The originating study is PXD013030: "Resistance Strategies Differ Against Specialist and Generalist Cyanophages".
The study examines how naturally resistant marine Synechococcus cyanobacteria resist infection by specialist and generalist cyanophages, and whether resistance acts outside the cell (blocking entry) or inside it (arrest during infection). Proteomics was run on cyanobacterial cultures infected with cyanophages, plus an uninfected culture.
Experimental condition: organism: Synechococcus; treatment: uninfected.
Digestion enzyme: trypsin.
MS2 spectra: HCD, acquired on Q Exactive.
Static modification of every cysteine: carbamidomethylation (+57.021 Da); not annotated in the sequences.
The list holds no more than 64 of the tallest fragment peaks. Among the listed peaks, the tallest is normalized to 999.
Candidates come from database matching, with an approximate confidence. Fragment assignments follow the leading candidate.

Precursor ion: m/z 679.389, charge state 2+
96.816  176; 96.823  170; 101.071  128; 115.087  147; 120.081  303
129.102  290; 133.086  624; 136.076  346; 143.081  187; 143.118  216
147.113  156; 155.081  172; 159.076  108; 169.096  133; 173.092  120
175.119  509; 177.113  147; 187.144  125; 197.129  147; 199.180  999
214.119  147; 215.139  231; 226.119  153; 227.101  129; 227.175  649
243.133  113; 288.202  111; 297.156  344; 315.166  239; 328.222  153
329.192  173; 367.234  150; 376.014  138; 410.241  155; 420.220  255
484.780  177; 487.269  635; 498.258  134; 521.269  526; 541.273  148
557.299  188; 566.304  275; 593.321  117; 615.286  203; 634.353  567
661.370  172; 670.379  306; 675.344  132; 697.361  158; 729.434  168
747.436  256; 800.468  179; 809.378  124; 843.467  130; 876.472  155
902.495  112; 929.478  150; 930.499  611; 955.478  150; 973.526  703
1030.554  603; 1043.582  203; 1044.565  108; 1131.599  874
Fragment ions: 175.119 y1, 420.220 y4, 521.269 y5, 634.353 y6, 747.436 y7, 876.472 y8, 973.526 y9, 487.269 y9²⁺, 1030.554 y10, 1131.599 y11, 566.304 y11²⁺, 227.175 b2, 328.222 b3, 557.299 y11-H2O²⁺, 367.234 b4-H2O, 199.180 a2, 670.379 p-H2O²⁺, 155.081 int(GP), 159.076 int(TG), 187.144 int(LT-CO), 197.129 int(LT-H2O), 215.139 int(LT), 227.101 int(PE), 243.133 int(EL)
Possible peptides: {"LLTGPELLTGSTR": 0.99}
Modifications: none | Formula: C59H104N16O20 | Theoretical neutral mass: 1356.7613 Da | Intensity explained: 53% | Bonds covered: 9 of 12 | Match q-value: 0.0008 | Measured neutral mass: 1356.763 Da | Order not shown by the fragments: G10-T12